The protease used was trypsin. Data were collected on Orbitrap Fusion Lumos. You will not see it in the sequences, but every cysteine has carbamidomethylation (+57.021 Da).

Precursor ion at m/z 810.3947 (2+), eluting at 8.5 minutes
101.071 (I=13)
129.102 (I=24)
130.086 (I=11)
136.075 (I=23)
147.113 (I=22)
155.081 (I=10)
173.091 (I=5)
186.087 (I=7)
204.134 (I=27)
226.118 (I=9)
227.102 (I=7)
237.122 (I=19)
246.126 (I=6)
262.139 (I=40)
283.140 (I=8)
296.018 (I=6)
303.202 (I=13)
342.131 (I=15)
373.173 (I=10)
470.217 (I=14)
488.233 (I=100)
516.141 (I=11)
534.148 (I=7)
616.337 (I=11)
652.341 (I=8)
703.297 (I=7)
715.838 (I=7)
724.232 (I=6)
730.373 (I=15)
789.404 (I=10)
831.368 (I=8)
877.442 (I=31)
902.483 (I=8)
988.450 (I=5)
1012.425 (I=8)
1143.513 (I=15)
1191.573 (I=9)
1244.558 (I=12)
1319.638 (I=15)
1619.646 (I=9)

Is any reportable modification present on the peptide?
No modification to report.

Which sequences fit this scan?
ATQGASSDLHYWVGK
How sure: 0.99

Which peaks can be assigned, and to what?
147.113 (y1 +K), 204.134 (y2 +G), 303.202 (y3 +V), 652.341 (y5 +YW), 789.404 (y6 +H), 902.483 (y7 +L), 1191.573 (y10 +SSD), 1319.638 (y12 +GA), 173.091 (b2 +AT), 129.102 (y1-H2O), 130.086 (y1-NH3), 715.838 (y13-NH3++), 155.081 (b2-H2O), 283.140 (b3-H2O), 101.071 (immonium Q), 136.075 (immonium Y)

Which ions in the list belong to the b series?
b2.

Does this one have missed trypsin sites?
No.

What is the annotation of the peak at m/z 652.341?
At m/z 652.341 the ion is y5, which denotes the last 5 residues (YWVGK), charge 1+.